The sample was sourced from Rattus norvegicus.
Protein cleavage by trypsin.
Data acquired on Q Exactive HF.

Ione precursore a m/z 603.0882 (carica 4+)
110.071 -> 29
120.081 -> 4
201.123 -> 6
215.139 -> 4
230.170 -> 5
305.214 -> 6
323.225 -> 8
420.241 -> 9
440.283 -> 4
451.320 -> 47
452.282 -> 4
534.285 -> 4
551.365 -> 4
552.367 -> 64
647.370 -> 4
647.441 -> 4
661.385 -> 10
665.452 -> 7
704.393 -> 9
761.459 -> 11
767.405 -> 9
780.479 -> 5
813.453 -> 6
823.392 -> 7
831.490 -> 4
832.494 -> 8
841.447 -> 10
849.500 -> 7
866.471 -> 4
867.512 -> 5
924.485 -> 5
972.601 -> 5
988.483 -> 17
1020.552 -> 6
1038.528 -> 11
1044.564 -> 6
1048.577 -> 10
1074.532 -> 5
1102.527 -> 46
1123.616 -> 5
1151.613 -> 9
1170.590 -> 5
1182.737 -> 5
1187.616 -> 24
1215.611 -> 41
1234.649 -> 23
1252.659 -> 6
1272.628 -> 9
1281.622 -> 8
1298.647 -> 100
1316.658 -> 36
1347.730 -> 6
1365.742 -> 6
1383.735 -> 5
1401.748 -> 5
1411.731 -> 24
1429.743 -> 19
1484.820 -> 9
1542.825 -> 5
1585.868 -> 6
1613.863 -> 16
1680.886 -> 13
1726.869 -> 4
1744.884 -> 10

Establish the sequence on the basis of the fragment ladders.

Precursor m/z 603.0882, charge 4+, neutral mass 2408.324 Da.

Starting from water plus a proton (19.018), the y series reads from the C-terminus:
y1 451.320: +432.302 = K(+304.21)
y2 552.367: +101.047 = T
y3 665.452: +113.085 = L/I
y4 780.479: +115.027 = D
y5 867.512: +87.033 = S
From the final y ion to the whole peptide (MH+): 1541.82 = an open gap

b series, N-terminal end first, starting from the mass of a proton (1.007):
b1 420.241: +419.234 = maybe D, after taking off the terminal +304.21
b(n) 534.285: +114.044 = maybe N, or G + G
b(n) 647.370: +113.085 = L/I
b(n) 704.393: +57.023 = G
b(n) 841.447: +137.054 = H
b(n) 988.483: +147.036 = M(+15.99)
b(n) 1102.527: +114.044 = N
b(n) 1215.611: +113.084 = L/I
b(n) 1316.658: +101.047 = T
b(n) 1429.743: +113.085 = L/I
b(n) 1542.825: +113.082 = L/I
b(n) 1744.884: +202.059 = possibly A + M, or D + S
The gap from the last b ion to the whole peptide (MH+, less water) is 646.44, which corresponds to an open gap

Combined: [419.234 Da][114.044 Da]LGHM(+15.99)NLTLLSDLTK(+304.21). These steps give only the mass of each gap. L = Leu or Ile.

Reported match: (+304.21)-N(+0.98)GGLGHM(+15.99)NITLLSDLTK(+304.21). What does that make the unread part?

419.234 = (+304.21)-N(+0.98) (calculated 419.234)
114.044 = GG (calculated 114.043)
Whole peptide: calculated 2408.323 Da, measured 2408.324.

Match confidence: 98%
Annotated peaks: {"1298.647": "b(10)-H2O", "552.367": "y(2)", "451.320": "y(1)", "1102.527": "b(8)", "1215.611": "b(9)", "1316.658": "b(10)", "110.071": "imm. H", "1411.731": "b(11)-H2O", "1187.616": "a(9)", "1429.743": "b(11)", "988.483": "b(7)", "1680.886": "b(14)-CH4SO", "1038.528": "b(8)-CH4SO", "1744.884": "b(14)", "841.447": "b(6)", "1151.613": "b(9)-CH4SO", "420.241": "b(1)", "704.393": "b(5)", "849.500": "y(5)-H2O", "665.452": "y(3)", "813.453": "a(6)", "1252.659": "b(10)-CH4SO", "201.123": "int. LS", "305.214": "intact tag", "1365.742": "b(11)-CH4SO", "1401.748": "a(11)", "1074.532": "a(8)", "780.479": "y(4)", "1542.825": "b(12)", "924.485": "b(7)-CH4SO", "867.512": "y(5)", "647.370": "b(4)", "647.441": "y(3)-H2O", "534.285": "b(3)", "215.139": "int. IT", "1726.869": "b(14)-H2O"}